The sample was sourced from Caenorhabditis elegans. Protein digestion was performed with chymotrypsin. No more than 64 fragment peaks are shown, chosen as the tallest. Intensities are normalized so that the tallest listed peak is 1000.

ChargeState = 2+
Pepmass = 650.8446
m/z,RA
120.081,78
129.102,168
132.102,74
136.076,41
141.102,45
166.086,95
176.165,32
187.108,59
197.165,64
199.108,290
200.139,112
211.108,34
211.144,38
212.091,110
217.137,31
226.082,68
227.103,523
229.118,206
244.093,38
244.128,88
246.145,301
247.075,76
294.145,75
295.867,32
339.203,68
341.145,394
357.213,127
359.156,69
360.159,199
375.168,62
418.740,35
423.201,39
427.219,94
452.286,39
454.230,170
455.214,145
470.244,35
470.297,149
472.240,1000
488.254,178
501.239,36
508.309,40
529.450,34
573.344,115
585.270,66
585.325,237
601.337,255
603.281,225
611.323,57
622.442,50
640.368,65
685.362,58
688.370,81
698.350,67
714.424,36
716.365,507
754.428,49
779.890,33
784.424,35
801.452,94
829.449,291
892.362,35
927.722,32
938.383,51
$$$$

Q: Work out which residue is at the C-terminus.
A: The residue is leucine or isoleucine (L/I).

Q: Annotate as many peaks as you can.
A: 132.10: y1, 246.15: y2, 585.33: y5, 229.12: b2, 357.21: b3, 472.24: b4, 603.28: b5, 716.37: b6, 829.45: b7, 211.11: b2-H2O, 339.20: b3-H2O, 454.23: b4-H2O, 455.21: b4-NH3, 585.27: b5-H2O, 698.35: b6-H2O, 688.37: a6, 801.45: a7, 199.11: internal PE-CO, 211.14: internal IP, 226.08: internal EN-H2O, 227.10: internal PE, 244.09: internal EN, 244.13: internal KD, 247.08: internal DM, 341.15: internal PEN, 360.16: internal DMI, 375.17: internal KDM, 488.25: internal LKDM

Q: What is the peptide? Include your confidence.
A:
#1 DLKDMIIPENL (confident, 99%)

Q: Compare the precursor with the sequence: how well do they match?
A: Against the calculated m/z of 650.8445, the error is +0.2 ppm.